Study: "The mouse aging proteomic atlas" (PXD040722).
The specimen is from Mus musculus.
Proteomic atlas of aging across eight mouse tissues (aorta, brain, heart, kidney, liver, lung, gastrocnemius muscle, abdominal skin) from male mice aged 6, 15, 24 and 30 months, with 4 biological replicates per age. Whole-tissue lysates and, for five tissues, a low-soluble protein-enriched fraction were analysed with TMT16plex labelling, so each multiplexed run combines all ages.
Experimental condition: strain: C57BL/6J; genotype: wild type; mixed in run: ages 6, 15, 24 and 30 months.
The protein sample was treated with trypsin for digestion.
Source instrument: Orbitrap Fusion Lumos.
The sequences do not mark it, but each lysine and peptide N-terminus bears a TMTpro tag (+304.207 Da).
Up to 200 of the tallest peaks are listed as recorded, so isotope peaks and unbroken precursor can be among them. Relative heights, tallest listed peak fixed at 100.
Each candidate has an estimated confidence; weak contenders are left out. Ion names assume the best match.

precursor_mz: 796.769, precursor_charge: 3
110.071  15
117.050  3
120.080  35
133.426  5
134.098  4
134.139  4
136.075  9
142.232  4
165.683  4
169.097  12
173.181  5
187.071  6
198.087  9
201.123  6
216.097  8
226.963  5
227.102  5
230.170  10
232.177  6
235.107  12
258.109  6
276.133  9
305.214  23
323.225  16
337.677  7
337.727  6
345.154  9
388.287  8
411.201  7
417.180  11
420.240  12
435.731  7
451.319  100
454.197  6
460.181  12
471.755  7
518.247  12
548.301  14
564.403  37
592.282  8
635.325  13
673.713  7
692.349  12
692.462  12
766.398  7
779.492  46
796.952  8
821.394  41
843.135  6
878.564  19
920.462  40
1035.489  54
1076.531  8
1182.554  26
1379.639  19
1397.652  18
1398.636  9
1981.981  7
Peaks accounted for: 120.080 is Imm-F | 134.139 is reporter | 187.071 is GE internal | 198.087 is QS-H2O internal | 201.123 is SL internal | 216.097 is QS internal | 276.133 is FQ internal | 305.214 is whole tag | 420.240 is b(1) | 451.319 is y(1) | 548.301 is b(2) | 564.403 is y(2) | 635.325 is b(3) | 692.349 is b(4) | 692.462 is y(3) | 779.492 is y(4) | 821.394 is b(5) | 878.564 is y(5) | 920.462 is b(6) | 1035.489 is b(7) | 1182.554 is b(8) | 1379.639 is b(10)-H2O | 1397.652 is b(10)
What it could be:
#1 DQSGEVDFQSLVSQLK, probability 0.99
Modified residues: only the fixed ones; Formula: C92[13C]14H172N22[15N]4O35; Intensity explained: 67%; Cleavages seen: 14 of 15; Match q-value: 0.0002; Species: Mus musculus; Precursor neutral mass: 2387.285 Da; Stretches of unproven order: Q9-S10